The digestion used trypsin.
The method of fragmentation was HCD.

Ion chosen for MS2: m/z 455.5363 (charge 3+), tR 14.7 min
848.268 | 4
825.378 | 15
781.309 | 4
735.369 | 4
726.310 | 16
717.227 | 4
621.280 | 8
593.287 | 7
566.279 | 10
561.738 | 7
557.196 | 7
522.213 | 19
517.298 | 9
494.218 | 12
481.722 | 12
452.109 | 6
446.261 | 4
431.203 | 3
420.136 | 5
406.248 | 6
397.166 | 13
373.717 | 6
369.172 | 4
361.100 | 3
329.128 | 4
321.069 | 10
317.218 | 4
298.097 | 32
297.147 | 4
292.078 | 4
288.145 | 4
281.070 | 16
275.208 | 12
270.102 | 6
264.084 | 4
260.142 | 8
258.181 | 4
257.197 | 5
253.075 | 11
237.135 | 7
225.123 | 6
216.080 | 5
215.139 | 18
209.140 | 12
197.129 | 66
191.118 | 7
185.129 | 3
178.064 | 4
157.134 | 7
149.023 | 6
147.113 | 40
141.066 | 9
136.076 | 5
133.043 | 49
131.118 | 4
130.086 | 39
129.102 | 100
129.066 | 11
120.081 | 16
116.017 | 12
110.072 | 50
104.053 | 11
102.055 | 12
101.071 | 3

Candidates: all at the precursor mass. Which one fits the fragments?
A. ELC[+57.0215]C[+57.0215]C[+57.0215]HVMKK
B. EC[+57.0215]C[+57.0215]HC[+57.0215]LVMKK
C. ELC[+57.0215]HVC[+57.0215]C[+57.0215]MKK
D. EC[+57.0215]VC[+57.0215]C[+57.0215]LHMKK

C (ELC[+57.0215]HVC[+57.0215]C[+57.0215]MKK).

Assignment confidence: 99%
Ions assigned:
  102.055 a1
  104.053 immonium M
  110.072 immonium H
  129.102 y1-H2O
  130.086 y1-NH3
  133.043 immonium C(cam)
  147.113 y1
  215.139 a2
  225.123 b2-H2O
  257.197 y2-H2O
  258.181 y2-NH3
  275.208 y2
  397.166 internal C[+57.0215]HV
  406.248 y3
  420.136 internal VC[+57.0215]C[+57.0215]
  452.109 internal C[+57.0215]C[+57.0215]M
  481.722 y7²⁺
  522.213 b4-H2O
  557.196 internal C[+57.0215]HVC[+57.0215]
  561.738 y8²⁺
  566.279 y4
  621.280 b5-H2O
  726.310 y5
  781.309 b6-H2O
  825.378 y6